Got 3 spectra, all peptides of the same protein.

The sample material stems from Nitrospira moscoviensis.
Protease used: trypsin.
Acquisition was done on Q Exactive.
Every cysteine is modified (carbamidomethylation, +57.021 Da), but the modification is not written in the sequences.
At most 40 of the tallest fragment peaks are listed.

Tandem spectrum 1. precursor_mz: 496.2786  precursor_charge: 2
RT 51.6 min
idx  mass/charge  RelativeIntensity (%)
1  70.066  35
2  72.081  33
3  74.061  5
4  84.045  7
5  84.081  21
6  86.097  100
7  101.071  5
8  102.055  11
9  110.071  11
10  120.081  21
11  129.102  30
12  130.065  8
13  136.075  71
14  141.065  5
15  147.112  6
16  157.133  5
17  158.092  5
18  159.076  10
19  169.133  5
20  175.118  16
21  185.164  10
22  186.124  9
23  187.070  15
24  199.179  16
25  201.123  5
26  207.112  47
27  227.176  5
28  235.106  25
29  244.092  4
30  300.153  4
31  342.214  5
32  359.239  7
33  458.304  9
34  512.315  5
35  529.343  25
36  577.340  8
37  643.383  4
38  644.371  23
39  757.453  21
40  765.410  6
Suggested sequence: YALDAVIAR
Chance of being right: 99%
Other possibilities: none in contention
Peak identities:
86.097	immonium L/I
136.075	immonium Y
207.112	a(2)
72.081	immonium V
235.106	b(2)
529.343	y(5)
644.371	y(6)
757.453	y(7)
175.118	y(1)
187.070	DA internal
159.076	DA-CO internal
458.304	y(4)
359.239	y(3)
342.214	y(3)-NH3
512.315	y(5)-NH3
158.092	y(1)-NH3
300.153	ALD internal

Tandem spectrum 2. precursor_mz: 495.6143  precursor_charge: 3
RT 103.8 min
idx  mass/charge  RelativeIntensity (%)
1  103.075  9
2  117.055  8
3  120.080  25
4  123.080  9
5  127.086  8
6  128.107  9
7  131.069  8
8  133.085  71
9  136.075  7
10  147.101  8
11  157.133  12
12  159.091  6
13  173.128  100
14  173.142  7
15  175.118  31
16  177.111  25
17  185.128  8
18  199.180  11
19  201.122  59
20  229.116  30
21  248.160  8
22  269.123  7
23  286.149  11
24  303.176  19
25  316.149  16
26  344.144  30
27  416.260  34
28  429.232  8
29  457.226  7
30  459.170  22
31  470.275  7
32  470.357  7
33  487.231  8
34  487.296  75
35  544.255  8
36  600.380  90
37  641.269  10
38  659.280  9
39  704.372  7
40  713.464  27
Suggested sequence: SIDLDDLLLALQR
Chance of being right: 99%
Other possibilities: none in contention
Peak identities:
173.128	a(2)
600.380	y(5)
487.296	y(4)
201.122	b(2)
416.260	y(3)
175.118	y(1)
344.144	DLD internal
229.116	ID internal
713.464	y(6)
459.170	DLDD internal
303.176	y(2)
316.149	b(3)
157.133	LA-CO internal
286.149	y(2)-NH3
641.269	b(6)-H2O
659.280	b(6)
544.255	b(5)
185.128	LA internal
429.232	b(4)
457.226	IDLD internal
470.275	y(4)-NH3

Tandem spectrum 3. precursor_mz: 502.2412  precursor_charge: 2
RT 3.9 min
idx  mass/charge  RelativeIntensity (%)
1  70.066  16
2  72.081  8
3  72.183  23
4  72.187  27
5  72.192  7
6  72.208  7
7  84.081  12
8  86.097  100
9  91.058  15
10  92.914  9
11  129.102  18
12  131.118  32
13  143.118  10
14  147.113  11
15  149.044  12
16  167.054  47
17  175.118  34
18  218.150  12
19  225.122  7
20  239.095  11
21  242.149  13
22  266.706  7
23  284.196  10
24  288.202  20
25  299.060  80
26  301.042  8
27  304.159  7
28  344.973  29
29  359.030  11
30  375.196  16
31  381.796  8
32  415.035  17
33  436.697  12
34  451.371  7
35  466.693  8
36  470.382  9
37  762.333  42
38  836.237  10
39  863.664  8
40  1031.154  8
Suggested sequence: LQSGQDAER
Chance of being right: 99%
Other possibilities: none in contention
Peak identities:
86.097	immonium L/I
762.333	y(7)
175.118	y(1)
375.196	y(3)
242.149	b(2)
436.697	y(8)-H2O^2+
225.122	b(2)-NH3
304.159	y(2)

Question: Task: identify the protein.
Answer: Sigma-54 dependent transcriptional regulator (atoC, A0A0K2GEN3).

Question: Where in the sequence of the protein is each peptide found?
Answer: SIDLDDLLLALQR (104-116), LQSGQDAER (129-137), YALDAVIAR (138-146).

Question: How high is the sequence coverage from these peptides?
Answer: In residues: 31 of 470, or 7%.